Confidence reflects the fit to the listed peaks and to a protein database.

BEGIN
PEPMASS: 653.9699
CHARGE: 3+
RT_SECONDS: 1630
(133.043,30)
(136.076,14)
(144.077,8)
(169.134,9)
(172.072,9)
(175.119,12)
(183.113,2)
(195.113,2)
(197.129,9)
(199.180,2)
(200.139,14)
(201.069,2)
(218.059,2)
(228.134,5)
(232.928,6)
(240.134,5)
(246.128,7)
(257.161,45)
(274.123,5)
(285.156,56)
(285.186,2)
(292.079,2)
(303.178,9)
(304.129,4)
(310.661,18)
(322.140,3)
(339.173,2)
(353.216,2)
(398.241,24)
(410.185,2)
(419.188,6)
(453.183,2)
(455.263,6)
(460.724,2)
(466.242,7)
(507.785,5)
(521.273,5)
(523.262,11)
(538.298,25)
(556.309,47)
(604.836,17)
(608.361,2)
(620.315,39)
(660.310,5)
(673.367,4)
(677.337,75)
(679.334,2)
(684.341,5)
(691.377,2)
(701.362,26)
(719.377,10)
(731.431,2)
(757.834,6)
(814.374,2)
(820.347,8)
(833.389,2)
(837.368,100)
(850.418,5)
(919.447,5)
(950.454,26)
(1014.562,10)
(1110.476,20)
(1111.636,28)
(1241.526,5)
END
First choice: (+57.02)-NLIGTYMC(+57.02)IC(+57.02)GPGYQR (90%)
Modified residues: carbamidomethylation on the N-terminus, carbamidomethylation on C8 and carbamidomethylation on C10
Calculated mass: 1958.8801 Da
Backbone bonds with an ion: 15 of 15
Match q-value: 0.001
Source protein: Fibrillin-1 (FBN1, P35555)
Location: 2267-2282
Organism: Homo sapiens
Neutral mass: 1958.888 Da
Annotated peaks:
133.043,imm(C(cam))
136.076,imm(Y)
144.077,a1
172.072,b1
175.119,y1
218.059,internal C(+57.02)G
246.128,internal C(+57.02)I-CO
257.161,a2
274.123,internal C(+57.02)I
285.156,b2
292.079,internal MC(+57.02)
303.178,y2
304.129,internal GTY-H2O
310.661,y5²⁺
322.140,internal GTY
339.173,y6²⁺
398.241,b3
419.188,y7²⁺
453.183,internal GTYM
455.263,b4
466.242,y3
523.262,y4
538.298,b5-H2O
556.309,b5
620.315,y5
660.310,y6-NH3
677.337,y6
691.377,a6
701.362,b6-H2O
719.377,b6
820.347,y7-NH3
833.389,b7-NH3
837.368,y7
850.418,b7
950.454,y8
1110.476,y9
1241.526,y10

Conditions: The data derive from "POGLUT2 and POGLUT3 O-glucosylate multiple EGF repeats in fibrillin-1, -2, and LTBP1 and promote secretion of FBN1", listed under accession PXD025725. Sample: Homo sapiens. Recorded for this sample: strain: HEK293T; material: recombinant protein purified from conditioned medium; genotype: wild type; protein: FBN1 C-terminal fragment. Enzyme used for proteolysis: trypsin. Instrument used: Q Exactive. Fragmentation used: HCD.